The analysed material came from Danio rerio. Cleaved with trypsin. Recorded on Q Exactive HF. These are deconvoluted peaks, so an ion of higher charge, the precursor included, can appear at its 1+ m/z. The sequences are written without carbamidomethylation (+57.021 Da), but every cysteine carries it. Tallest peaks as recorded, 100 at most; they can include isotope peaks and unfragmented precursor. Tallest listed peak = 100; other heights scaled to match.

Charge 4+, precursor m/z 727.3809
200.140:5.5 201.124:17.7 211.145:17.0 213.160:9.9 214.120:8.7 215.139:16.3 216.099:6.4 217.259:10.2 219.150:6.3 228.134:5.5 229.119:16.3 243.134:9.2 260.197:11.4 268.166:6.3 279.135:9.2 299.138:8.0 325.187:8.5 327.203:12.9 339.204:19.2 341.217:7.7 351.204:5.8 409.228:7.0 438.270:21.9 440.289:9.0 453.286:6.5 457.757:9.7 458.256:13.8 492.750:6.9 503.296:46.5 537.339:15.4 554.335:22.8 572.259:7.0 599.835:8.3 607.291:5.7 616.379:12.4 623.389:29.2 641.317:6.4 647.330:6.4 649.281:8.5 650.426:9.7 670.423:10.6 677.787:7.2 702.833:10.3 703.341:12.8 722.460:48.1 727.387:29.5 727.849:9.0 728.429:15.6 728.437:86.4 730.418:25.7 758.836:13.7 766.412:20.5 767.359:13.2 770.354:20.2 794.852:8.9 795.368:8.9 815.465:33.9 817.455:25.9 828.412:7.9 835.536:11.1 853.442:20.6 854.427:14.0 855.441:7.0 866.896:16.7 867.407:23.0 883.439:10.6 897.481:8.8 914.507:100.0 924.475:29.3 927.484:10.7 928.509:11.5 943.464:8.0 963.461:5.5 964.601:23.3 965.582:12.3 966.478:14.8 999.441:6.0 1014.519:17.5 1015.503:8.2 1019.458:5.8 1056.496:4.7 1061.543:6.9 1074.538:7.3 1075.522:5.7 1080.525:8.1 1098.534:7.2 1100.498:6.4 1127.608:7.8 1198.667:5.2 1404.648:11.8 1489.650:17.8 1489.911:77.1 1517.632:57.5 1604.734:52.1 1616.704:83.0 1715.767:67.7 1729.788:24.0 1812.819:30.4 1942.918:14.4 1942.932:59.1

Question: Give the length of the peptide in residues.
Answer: Residues: 28.

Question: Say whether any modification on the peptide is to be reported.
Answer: None to report.

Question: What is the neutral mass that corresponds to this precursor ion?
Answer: 2905.494 Da. Working: subtract the proton mass 1.00728 from the m/z, then multiply by 4.

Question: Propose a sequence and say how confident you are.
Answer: GKPVAGIVIEPIQAEGGDNHASPDFFIK
Est. probability: 0.99

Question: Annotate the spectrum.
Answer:
228.13  int. VAG
260.20  y2
268.17  int. PVA
325.19  int. PVAG
339.20  int. PIQ
341.22  int. VAGI
438.27  int. PVAGI
453.29  b5
537.34  int. PVAGIV
554.34  y4
623.39  b7
702.83  y13++
703.34  y13++ isotope
722.46  b8
727.39  prec++++
758.84  y14-NH3++
766.41  y6
767.36  y14++
835.54  b9
853.44  y7
866.90  y16++
924.48  y8
963.46  y18-NH3++
964.60  b10
1061.54  y9
1404.65  y13
1604.73  y15
1715.77  y16-NH3
1942.93  y18